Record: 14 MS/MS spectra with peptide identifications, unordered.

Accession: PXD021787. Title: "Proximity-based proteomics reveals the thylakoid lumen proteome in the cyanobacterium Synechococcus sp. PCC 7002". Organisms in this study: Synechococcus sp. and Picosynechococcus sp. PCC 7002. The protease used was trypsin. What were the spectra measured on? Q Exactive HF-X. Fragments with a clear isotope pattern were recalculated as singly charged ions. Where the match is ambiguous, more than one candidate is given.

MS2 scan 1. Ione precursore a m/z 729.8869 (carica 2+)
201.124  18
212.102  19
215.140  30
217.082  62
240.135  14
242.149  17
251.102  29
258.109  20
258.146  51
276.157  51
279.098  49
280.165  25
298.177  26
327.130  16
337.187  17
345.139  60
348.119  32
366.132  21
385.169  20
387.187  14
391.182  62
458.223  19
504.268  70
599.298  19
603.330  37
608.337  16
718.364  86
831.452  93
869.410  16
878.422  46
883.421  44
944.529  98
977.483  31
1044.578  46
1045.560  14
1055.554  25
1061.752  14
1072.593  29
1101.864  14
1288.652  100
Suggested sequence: AVSEQLLDVIDEK 99%
Interpreted peaks: 217.08 [internal SE] | 240.14 [b3-18] | 242.15 [internal QL] | 258.11 [internal EQ] | 258.15 [b3] | 276.16 [y2] | 327.13 [internal SEQ-18] | 345.14 [internal SEQ] | 387.19 [b4] | 391.18 [y3] | 458.22 [internal SEQL] | 504.27 [y4] | 603.33 [y5] | 718.36 [y6] | 831.45 [y7] | 944.53 [y8] | 1055.55 [y9-17] | 1072.59 [y9] | 1288.65 [y11]

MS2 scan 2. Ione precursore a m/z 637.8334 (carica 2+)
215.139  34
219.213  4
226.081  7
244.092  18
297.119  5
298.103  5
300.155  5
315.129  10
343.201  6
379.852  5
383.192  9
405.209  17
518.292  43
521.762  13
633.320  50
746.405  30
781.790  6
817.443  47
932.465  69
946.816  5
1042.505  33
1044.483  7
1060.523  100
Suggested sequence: TIQDALDLTER 99%
Interpreted peaks: 215.14 [b2] | 244.09 [internal QD] | 300.16 [internal DAL] | 315.13 [internal QDA] | 343.20 [b3] | 405.21 [y3] | 518.29 [y4] | 521.76 [y9-18^2] | 633.32 [y5] | 746.41 [y6] | 817.44 [y7] | 932.47 [y8] | 1042.51 [y9-18] | 1060.52 [y9]

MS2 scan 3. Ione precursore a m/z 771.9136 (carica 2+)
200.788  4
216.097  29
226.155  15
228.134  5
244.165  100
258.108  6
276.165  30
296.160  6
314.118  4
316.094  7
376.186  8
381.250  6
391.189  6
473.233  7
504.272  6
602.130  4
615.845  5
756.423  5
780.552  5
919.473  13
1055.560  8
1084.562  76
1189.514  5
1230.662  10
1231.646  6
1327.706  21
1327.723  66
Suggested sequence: SQPPTISLFVNDPK 90%
Interpreted peaks: 216.10 [b2] | 226.16 [y2-18] | 244.17 [y2] | 296.16 [internal PPT] | 473.23 [y4] | 615.85 [y11^2] | 919.47 [y8] | 1230.66 [y11] | 1327.72 [y12]

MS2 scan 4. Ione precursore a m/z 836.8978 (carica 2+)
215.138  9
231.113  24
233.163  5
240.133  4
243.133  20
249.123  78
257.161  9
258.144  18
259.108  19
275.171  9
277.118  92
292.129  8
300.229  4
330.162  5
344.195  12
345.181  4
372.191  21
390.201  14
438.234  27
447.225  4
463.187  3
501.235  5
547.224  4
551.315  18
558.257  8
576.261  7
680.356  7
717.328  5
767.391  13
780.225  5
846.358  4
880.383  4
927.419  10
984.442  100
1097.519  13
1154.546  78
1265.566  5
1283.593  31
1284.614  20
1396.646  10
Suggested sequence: EFIEGLGC(cam)SELYQK 99%
Interpreted peaks: 215.14 [internal IE-28] | 243.13 [internal IE] | 249.12 [a2] | 257.16 [y2-18] | 258.14 [y2-17] | 259.11 [b2-18] | 275.17 [y2] | 277.12 [b2] | 292.13 [internal YQ] | 330.16 [internal SEL] | 372.19 [b3-18] | 390.20 [b3] | 438.23 [y3] | 447.23 [internal FIEG] | 501.24 [b4-18] | 551.32 [y4] | 558.26 [b5-18] | 576.26 [b5] | 680.36 [y5] | 767.39 [y6] | 927.42 [y7] | 984.44 [y8] | 1097.52 [y9] | 1154.55 [y10] | 1265.57 [y11-18] | 1283.59 [y11]

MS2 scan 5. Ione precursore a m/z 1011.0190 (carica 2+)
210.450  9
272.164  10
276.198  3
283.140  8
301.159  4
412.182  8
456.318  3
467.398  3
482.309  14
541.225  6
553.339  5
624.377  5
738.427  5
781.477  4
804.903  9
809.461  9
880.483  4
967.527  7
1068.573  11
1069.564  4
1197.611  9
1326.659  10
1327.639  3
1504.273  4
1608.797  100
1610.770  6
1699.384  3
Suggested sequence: GEIIPGQEETSAANAAPLPR 99%
Interpreted peaks: 272.16 [a3] | 283.14 [internal PGQ] | 412.18 [internal PGQE] | 482.31 [y4] | 541.23 [internal PGQEE] | 553.34 [y5] | 624.38 [y6] | 738.43 [y7] | 804.90 [y16^2] | 809.46 [y8] | 880.48 [y9] | 967.53 [y10] | 1068.57 [y11] | 1197.61 [y12] | 1326.66 [y13] | 1608.80 [y16]

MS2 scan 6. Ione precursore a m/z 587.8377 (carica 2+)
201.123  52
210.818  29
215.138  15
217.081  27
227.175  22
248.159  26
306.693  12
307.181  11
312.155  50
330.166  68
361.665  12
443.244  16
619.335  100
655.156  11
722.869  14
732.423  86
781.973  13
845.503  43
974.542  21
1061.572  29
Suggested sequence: LSELLGQSVTK 99%
Interpreted peaks: 201.12 [b2] | 217.08 [internal SE] | 227.18 [internal LL] | 248.16 [y2] | 312.16 [b3-18] | 330.17 [b3] | 443.24 [b4] | 619.34 [y6] | 732.42 [y7] | 845.50 [y8] | 974.54 [y9] | 1061.57 [y10]

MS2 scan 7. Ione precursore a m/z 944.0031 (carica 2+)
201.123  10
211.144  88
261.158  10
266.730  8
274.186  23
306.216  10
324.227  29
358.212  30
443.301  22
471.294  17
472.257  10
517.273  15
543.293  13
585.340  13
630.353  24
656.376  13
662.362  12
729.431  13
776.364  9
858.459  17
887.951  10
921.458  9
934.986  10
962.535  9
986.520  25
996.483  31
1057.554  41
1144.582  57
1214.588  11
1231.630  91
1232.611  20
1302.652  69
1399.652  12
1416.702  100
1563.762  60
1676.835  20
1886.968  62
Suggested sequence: LPLFNASSAQEVLNEVR 99%
Interpreted peaks: 211.14 [b2] | 261.16 [internal LF] | 274.19 [y2] | 306.22 [b3-18] | 324.23 [b3] | 358.21 [internal PLF] | 443.30 [a4] | 471.29 [b4] | 472.26 [internal PLFN] | 517.27 [y4] | 543.29 [internal PLFNA] | 585.34 [b5] | 630.35 [y5] | 656.38 [b6] | 729.43 [y6] | 858.46 [y7] | 934.99 [prec-18^2] | 986.52 [y8] | 1057.55 [y9] | 1144.58 [y10] | 1214.59 [y11-17] | 1231.63 [y11] | 1302.65 [y12] | 1399.65 [y13-17] | 1416.70 [y13] | 1563.76 [y14] | 1676.84 [y15]

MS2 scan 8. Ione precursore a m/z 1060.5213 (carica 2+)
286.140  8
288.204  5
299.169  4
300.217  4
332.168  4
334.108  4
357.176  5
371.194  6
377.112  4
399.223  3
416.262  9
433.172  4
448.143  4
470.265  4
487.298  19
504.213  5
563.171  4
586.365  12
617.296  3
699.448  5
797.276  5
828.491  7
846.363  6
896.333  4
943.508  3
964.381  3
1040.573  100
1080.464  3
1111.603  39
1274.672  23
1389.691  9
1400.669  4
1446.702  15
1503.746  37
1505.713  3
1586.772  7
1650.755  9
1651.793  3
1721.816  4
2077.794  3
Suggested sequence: IAVDAM(ox)GGDYAPDEIVAGAIR 99%
Interpreted peaks: 286.14 [internal AVD] | 288.20 [y2] | 299.17 [internal VAGA] | 334.11 [internal DAM(ox)] | 357.18 [internal AVDA] | 377.11 [internal M(ox)GGD] | 399.22 [b4] | 416.26 [y4] | 433.17 [internal VDAM(ox)] | 470.27 [b5] | 487.30 [y5] | 586.37 [y6] | 617.30 [b6] | 699.45 [y7] | 828.49 [y8] | 846.36 [b9] | 943.51 [y9] | 1040.57 [y10] | 1080.46 [b11] | 1111.60 [y11] | 1274.67 [y12] | 1389.69 [y13] | 1446.70 [y14] | 1503.75 [y15] | 1586.77 [y16-64] | 1650.76 [y16] | 1721.82 [y17]

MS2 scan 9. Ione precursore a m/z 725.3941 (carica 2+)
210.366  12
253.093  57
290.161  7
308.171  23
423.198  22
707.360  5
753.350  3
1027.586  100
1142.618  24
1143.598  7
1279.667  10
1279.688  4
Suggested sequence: AVHDPTQILQTAR 90%
Interpreted peaks: 253.09 [internal HD] | 290.16 [b3-18] | 308.17 [b3] | 423.20 [b4] | 1027.59 [y9] | 1142.62 [y10] | 1279.67 [y11]

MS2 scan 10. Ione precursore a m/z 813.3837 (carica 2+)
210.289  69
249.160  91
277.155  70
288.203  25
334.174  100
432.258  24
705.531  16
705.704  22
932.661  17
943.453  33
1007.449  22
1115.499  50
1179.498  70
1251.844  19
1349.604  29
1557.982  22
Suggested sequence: YLGIGDGNM(ox)QEGSLR 90%
Interpreted peaks: 249.16 [a2] | 277.16 [b2] | 288.20 [y2] | 334.17 [b3] | 432.26 [y4] | 943.45 [y9-64] | 1007.45 [y9] | 1115.50 [y11-64] | 1179.50 [y11] | 1349.60 [y13]

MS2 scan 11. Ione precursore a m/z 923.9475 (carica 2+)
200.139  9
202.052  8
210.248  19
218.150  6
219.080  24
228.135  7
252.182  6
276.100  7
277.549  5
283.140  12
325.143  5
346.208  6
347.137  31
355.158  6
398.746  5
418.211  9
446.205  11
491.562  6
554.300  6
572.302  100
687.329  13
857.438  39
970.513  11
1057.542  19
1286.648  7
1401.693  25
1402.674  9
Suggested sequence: AM(ox)QVDTQSLGLDPEQAK 99%
Interpreted peaks: 200.14 [y2-18] | 218.15 [y2] | 219.08 [b2] | 228.14 [internal QV] | 276.10 [internal M(ox)Q] | 283.14 [b3-64] | 346.21 [y3] | 347.14 [b3] | 355.16 [internal PEQ] | 418.21 [a4] | 446.21 [b4] | 554.30 [y5-18] | 572.30 [y5] | 687.33 [y6] | 857.44 [y8] | 970.51 [y9] | 1057.54 [y10] | 1286.65 [y12] | 1401.69 [y13]

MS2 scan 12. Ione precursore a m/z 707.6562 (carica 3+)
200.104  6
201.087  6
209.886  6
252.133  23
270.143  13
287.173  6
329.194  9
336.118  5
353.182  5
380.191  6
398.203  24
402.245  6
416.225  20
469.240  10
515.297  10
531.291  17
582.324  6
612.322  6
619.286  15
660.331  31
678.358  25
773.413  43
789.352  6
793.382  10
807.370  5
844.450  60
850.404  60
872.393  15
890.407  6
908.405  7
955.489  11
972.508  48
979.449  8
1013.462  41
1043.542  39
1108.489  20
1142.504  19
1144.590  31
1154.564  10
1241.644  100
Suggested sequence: M(ox)RDSISTTAEYGDYVSGPR 99%
Interpreted peaks: 200.10 [y4-17^2] | 201.09 [b3-18^2] | 329.19 [y3] | 336.12 [internal YGD] | 416.23 [y4] | 515.30 [y5] | 619.29 [b5] | 678.36 [y6] | 789.35 [b7-18] | 793.38 [y7] | 807.37 [b7] | 850.40 [y8] | 890.41 [b8-18] | 908.41 [b8] | 979.45 [b9] | 1013.46 [y9] | 1108.49 [b10] | 1142.50 [y10]

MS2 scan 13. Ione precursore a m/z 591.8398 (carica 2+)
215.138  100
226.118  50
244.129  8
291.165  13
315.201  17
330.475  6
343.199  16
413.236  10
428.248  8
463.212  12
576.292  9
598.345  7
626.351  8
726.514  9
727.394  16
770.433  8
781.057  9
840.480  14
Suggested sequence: ATAVLGKEPTPV 90%
Interpreted peaks: 215.14 [y2] | 226.12 [b3-18] | 244.13 [b3] | 315.20 [a4] | 343.20 [b4] | 413.24 [y4] | 428.25 [internal LGKE] | 727.39 [y7] | 770.43 [b8] | 840.48 [y8]

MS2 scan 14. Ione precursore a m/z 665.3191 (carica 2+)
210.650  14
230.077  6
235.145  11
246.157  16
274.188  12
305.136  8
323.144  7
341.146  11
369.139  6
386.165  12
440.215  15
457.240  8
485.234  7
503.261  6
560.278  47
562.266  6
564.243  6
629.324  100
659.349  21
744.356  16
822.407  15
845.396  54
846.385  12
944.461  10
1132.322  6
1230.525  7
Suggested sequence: VGDNVTDPEEVR 90%
Interpreted peaks: 230.08 [internal DN] | 274.19 [y2] | 369.14 [b4-17] | 386.17 [b4] | 457.24 [a5] | 485.23 [b5] | 629.32 [y5] | 744.36 [y6] | 845.40 [y7] | 944.46 [y8]